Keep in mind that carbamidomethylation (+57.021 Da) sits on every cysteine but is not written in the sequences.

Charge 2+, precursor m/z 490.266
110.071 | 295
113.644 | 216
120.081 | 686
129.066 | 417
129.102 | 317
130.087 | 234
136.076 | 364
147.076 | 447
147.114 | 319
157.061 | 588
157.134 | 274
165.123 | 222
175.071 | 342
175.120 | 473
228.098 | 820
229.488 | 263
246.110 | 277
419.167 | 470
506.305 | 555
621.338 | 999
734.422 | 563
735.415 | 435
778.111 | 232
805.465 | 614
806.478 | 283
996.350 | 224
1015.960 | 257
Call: SSALDFIAR, confident, 99%
Monoisotopic mass: 978.5134 Da
Bond coverage: 5 of 8
Specificity: one end was not made by the enzyme
Residues whose order the peaks leave open: F6-A8
Assignments: [(621.338, "y5"), (228.098, "b3-H2O"), (120.081, "imm. F"), (805.465, "y7"), (157.061, "b2-H2O"), (734.422, "y6"), (506.305, "y4"), (175.120, "y1"), (147.076, "a2"), (175.071, "b2"), (246.110, "b3")]

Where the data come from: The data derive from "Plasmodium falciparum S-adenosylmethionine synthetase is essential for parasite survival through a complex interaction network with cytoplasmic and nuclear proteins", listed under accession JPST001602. Digestion of the proteins employed trypsin. Fragmentation by HCD.